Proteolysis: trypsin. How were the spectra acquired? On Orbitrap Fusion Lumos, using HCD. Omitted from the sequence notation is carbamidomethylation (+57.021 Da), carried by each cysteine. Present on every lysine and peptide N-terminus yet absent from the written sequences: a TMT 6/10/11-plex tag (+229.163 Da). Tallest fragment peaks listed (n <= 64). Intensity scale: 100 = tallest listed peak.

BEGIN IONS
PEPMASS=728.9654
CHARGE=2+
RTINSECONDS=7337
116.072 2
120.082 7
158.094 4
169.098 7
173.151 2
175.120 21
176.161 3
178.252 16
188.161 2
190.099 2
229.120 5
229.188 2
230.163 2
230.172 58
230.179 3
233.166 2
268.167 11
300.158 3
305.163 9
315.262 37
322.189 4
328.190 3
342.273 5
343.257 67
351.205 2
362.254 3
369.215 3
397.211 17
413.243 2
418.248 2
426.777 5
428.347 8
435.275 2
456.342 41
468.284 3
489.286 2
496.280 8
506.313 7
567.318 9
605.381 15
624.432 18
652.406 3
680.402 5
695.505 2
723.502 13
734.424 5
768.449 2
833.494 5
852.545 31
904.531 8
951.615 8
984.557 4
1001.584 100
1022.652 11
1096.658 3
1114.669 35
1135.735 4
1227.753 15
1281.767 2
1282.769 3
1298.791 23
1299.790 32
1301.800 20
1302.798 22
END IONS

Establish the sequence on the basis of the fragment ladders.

For the precursor at m/z 728.9654 in charge state 2+, the neutral mass is 1455.916 Da.

Beginning at water plus a proton (19.018), read the y ions from the C-terminus:
y1 175.120: +156.102 = R
y2 322.189: +147.069 = F
y3 435.275: +113.086 = L/I
y4 506.313: +71.038 = A
y5 605.381: +99.068 = V
y6 734.424: +129.043 = E
y7 833.494: +99.070 = V
y8 904.531: +71.037 = A
y9 1001.584: +97.053 = P
y10 1114.669: +113.085 = L/I
Last y ion to whole peptide (MH+): 342.25 = L/I with the terminal +229.16

b series, read from the N-terminus, starting from a proton (1.007):
b1 343.257: +342.250 = L/I with the terminal +229.16
b2 456.342: +113.085 = L/I
b4 624.432: +168.090 = a gap that fits A + P (order open)
b5 723.502: +99.070 = V
b6 852.545: +129.043 = E
b7 951.615: +99.070 = V
b8 1022.652: +71.037 = A
b9 1135.735: +113.083 = L/I
End of the b ladder to MH+ - H2O: 303.18 = a gap that fits F + R (order open)

Peptide matched to the spectrum: LLPAVEVALFR, computed mass 1455.902 Da. The mass differences alone cannot distinguish L from I.

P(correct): 99%
Labelled peaks: 175.120: y1 | 322.189: y2 | 435.275: y3 | 506.313: y4 | 605.381: y5 | 734.424: y6 | 833.494: y7 | 904.531: y8 | 1001.584: y9 | 1114.669: y10 | 343.257: b1 | 456.342: b2 | 624.432: b4 | 723.502: b5 | 852.545: b6 | 951.615: b7 | 1022.652: b8 | 1135.735: b9 | 158.094: y1-NH3 | 305.163: y2-NH3 | 418.248: y3-NH3 | 489.286: y4-NH3 | 984.557: y9-NH3 | 1096.658: y10-H2O | 315.262: a1 | 428.347: a2 | 695.505: a5 | 169.098: internal PA | 229.120: internal VE | 268.167: internal PAV | 300.158: internal AVE | 328.190: internal VEV | 397.211: internal PAVE | 413.243: internal EVAL | 496.280: internal PAVEV | 567.318: internal PAVEVA | 120.082: imm. F | 230.172: whole tag